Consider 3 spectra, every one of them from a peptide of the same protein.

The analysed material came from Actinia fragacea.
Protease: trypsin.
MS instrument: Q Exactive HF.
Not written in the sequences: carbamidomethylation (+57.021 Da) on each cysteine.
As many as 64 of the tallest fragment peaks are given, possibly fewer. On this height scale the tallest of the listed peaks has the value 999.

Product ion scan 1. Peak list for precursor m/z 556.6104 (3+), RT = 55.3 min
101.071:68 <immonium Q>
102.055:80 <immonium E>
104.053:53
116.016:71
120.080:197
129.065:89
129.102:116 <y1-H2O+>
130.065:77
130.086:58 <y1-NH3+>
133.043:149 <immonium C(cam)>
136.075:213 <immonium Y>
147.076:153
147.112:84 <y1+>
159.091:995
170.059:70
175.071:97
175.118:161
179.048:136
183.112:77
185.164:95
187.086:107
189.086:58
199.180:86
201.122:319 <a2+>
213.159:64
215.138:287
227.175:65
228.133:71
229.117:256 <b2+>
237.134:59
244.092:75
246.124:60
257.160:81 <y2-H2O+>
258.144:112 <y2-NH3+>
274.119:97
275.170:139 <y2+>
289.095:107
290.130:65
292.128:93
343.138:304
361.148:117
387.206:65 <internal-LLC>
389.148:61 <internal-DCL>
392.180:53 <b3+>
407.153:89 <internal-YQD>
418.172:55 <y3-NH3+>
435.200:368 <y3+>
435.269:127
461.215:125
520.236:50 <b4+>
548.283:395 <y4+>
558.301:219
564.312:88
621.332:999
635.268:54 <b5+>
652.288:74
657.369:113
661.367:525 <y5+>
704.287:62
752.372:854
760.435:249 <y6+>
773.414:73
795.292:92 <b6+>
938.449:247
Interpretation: VEYQDCLVLLCQK
Estimated probability: 99%

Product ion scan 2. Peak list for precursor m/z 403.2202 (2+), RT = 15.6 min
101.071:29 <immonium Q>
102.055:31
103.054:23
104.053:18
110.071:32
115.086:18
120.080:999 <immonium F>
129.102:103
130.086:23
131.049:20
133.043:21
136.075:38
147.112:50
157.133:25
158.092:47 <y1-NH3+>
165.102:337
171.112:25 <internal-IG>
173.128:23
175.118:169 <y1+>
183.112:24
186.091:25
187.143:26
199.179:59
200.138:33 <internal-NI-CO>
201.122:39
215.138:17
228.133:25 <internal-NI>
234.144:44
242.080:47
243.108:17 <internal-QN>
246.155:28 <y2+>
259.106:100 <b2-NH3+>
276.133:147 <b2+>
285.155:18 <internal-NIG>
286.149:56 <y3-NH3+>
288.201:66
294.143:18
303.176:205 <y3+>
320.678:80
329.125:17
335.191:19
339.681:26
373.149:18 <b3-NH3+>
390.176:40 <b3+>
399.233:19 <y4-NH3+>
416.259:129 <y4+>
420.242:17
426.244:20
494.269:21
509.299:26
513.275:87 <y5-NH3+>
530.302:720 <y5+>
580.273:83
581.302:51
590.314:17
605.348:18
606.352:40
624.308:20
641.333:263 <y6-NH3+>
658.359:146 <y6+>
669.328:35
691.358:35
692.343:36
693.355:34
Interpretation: FQNIGAR
Estimated probability: 99%

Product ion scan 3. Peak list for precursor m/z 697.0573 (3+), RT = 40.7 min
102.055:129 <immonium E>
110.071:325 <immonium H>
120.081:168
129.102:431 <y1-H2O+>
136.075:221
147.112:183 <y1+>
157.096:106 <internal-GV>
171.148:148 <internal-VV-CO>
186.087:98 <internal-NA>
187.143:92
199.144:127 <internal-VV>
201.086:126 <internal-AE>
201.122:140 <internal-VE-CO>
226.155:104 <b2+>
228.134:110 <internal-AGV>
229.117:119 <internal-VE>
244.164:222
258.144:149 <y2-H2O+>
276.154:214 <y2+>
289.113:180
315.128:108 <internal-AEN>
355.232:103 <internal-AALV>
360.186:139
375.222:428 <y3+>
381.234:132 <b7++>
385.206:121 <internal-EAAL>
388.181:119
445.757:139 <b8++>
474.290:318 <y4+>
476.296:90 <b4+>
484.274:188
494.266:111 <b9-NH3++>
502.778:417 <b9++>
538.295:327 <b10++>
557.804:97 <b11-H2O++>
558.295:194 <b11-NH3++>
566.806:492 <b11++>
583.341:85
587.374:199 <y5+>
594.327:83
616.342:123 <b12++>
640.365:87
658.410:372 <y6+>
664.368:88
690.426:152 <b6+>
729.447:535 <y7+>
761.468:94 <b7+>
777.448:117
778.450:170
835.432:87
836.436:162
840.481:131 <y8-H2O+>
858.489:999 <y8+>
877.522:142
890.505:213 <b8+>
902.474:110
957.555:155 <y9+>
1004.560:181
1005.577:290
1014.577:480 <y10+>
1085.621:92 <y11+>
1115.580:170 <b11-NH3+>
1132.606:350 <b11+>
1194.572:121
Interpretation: KPLHTIAENAGVEAALVVEK
Estimated probability: 99%

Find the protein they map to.
60 kDa heat shock protein, mitochondrial-like (LOC116296731, A0A6P8HZE9, Actinia tenebrosa).

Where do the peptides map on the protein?
FQNIGAR (99-105), VEYQDCLVLLCQK (246-258), KPLHTIAENAGVEAALVVEK (483-502).

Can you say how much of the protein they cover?
40 of 585 residues; coverage 7%.